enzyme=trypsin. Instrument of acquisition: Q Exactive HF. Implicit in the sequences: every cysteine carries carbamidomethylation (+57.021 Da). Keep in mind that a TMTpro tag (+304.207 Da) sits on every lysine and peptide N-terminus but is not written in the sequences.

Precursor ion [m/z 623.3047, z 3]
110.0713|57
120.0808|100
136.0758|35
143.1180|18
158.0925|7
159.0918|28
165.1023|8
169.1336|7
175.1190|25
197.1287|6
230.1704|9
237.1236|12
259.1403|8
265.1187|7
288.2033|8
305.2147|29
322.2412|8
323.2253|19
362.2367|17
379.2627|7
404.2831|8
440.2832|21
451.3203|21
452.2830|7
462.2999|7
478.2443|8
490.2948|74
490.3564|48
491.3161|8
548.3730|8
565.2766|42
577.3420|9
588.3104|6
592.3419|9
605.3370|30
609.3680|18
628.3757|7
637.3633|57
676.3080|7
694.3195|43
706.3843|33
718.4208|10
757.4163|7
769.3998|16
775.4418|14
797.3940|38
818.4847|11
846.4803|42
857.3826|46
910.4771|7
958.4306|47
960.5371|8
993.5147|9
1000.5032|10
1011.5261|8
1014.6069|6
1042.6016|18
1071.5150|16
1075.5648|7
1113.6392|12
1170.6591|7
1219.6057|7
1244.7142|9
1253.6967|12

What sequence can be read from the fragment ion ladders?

The neutral mass of the precursor (m/z 623.3047, 3+) is 1866.892 Da.

y series, reading in from the C-terminus, initial value water plus a proton (19.018):
y1 175.1190: +156.1012 = R
y 478.2443: +303.1253 = a gap that could be M(+15.99) + R
y 565.2766: +87.0323 = S
y 694.3195: +129.0429 = E
y 857.3826: +163.0631 = Y
y 958.4306: +101.0480 = T
y 1071.5150: +113.0844 = L/I
MH+ - last y ion: 796.38 = a stretch of undetermined residues

The b series goes from the N-terminus, and its starting value is a proton (1.007):
b1 362.2367: +361.2294 = G with the terminal +304.21
b2 490.2948: +128.0581 = Q
b3 637.3633: +147.0685 = F
b4 797.3940: +160.0307 = C(+57.02)
b5 910.4771: +113.0831 = L/I
b6 1011.5261: +101.0490 = T

Together the steps give GQFCLTYES[303.1253 Da]R, with each open stretch written as its mass. Each L may be isoleucine.

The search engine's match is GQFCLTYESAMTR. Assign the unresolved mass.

Gap 303.1253 -> AMT (303.125)
Total: 1866.893 Da calculated, 1866.892 Da from the precursor.

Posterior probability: 99%
Peak assignments: 120.0808 (imm F), 136.0758 (imm Y), 158.0925 (y1-NH3), 175.1190 (y1), 237.1236 (TY-CO internal), 259.1403 (y2-NH3), 265.1187 (TY internal), 305.2147 (intact tag), 362.2367 (b1), 462.2999 (a2), 478.2443 (y4), 490.2948 (b2), 565.2766 (y5), 609.3680 (a3), 637.3633 (b3), 676.3080 (y6-H2O), 694.3195 (y6), 769.3998 (a4), 797.3940 (b4), 857.3826 (y7), 910.4771 (b5), 958.4306 (y8), 993.5147 (b6-H2O), 1011.5261 (b6), 1071.5150 (y9)